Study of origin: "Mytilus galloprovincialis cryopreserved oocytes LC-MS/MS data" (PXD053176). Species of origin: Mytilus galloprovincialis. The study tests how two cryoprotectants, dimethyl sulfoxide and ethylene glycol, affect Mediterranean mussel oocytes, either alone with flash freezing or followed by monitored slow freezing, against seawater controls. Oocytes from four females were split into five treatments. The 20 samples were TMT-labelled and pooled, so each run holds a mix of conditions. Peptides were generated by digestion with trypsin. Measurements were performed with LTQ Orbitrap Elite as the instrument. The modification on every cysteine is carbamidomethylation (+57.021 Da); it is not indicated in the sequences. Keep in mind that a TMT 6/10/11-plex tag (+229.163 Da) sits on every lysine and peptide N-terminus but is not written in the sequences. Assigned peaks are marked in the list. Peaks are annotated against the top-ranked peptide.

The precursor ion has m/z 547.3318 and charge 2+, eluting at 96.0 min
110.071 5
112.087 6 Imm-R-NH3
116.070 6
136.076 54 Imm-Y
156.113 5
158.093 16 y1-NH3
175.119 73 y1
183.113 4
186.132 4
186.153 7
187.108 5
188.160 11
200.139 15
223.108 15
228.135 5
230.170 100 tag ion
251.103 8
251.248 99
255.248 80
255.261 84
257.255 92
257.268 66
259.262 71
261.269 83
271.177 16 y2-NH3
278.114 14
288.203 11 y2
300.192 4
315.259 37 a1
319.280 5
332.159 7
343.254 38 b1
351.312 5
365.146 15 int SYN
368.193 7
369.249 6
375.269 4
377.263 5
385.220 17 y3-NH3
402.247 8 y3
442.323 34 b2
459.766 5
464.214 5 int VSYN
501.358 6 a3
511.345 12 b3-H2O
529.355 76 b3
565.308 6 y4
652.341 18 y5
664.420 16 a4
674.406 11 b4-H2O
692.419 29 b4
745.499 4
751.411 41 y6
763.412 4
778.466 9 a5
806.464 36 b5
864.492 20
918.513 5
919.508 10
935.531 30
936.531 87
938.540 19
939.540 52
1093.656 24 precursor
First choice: IVSYNIR (almost certain)
Modifications: only the fixed ones
Chemical formula: C47[13C]4H85N12[15N]O13
Error: -0.4 ppm
Explained intensity: 43%
Order taken from the database: none